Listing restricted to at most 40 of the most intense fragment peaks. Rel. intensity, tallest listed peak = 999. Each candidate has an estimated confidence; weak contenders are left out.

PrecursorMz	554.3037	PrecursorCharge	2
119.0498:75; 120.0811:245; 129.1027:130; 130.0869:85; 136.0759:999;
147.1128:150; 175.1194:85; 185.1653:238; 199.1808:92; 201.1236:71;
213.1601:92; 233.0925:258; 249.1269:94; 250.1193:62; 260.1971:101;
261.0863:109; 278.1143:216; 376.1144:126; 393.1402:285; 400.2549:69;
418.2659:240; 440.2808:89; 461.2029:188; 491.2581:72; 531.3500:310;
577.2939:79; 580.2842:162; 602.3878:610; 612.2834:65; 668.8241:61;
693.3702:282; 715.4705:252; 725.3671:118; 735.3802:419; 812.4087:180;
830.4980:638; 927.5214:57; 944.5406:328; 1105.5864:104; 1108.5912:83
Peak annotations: 147.11: y1, 260.20: y2, 418.27: y4, 531.35: y5, 602.39: y6, 715.47: y7, 830.50: y8, 944.54: y9, 278.11: b2, 393.14: b3, 129.10: y1-H2O, 130.09: y1-NH3, 400.25: y4-H2O, 927.52: y9-NH3, 261.09: b2-NH3, 376.11: b3-NH3, 250.12: a2, 136.08: Imm-Y
Call: YNDLAIGTIK [very strong, 99%]
Chemical formula: C50H82N12O16
Error: -3.9 ppm
Backbone bonds with an ion: 8 of 9
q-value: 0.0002
Taxon: Sordaria macrospora
Stretches of unproven order: G7-T8

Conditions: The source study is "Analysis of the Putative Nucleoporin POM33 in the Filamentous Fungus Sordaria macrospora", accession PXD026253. Organism: Sordaria macrospora. Recorded for this sample: material: mycelium; medium: biomalt maize medium (BMM), liquid; time: 3 days growth; extract: anti-TagRFP-T pulldown, in-gel tryptic digest. Protease for the digest: trypsin. Measurements were performed with Q Exactive HF as the instrument. Fragment peaks have been charge-reduced to 1+ wherever their charge could be determined.